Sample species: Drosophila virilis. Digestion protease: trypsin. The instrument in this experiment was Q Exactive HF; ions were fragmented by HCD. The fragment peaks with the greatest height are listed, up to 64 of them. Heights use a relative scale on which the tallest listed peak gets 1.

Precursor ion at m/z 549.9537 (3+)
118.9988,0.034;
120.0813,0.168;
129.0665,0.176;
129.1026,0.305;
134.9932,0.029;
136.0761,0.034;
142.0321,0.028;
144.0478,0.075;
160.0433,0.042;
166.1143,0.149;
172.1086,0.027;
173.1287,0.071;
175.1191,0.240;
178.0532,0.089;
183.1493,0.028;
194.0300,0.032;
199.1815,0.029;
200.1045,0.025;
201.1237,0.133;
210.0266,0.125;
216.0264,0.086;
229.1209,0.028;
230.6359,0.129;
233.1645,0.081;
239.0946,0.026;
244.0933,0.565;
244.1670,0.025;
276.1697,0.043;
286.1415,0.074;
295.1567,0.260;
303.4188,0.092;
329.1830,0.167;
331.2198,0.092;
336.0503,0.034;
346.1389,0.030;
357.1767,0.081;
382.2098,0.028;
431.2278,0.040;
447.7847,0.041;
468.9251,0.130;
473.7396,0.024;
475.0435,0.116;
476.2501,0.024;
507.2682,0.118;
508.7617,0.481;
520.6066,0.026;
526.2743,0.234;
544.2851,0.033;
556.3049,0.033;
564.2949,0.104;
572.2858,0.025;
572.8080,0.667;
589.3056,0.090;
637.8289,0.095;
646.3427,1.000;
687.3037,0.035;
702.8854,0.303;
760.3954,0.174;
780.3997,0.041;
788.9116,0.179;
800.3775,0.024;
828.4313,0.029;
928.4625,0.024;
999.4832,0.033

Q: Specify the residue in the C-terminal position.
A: That is arginine (R).

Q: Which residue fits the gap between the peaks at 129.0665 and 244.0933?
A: The peaks are 115.0268 apart, matching aspartate (D) with residue mass 115.0269.

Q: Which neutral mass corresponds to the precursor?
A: Applying (m/z − 1.00728) × 3 yields 1646.839 Da.

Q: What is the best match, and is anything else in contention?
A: AGDLFKAQLDEERR, probability 0.99

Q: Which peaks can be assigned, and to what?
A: 120.08 (imm F), 129.07 (b2), 166.11 (y2^2), 172.11 (internal-AQ-CO), 175.12 (y1), 200.10 (internal-AQ), 201.12 (internal-DL-CO), 229.12 (internal-DL), 230.64 (y3^2), 244.09 (b3), 276.17 (internal-FK), 286.14 (internal-GDL), 295.16 (y4^2), 329.18 (a4), 331.22 (y2), 357.18 (b4), 468.93 (y11^3), 507.27 (y12^3), 508.76 (y8^2), 526.27 (y13^3), 544.29 (precursor-NH3^3), 564.29 (y9-NH3^2), 572.29 (y4-NH3), 572.81 (y9^2), 589.31 (y4), 637.83 (y10-NH3^2), 646.34 (y10^2), 687.30 (y5-NH3), 702.89 (y11^2), 760.40 (y12^2), 780.40 (y13-NH3^2), 788.91 (y13^2), 999.48 (y8-NH3)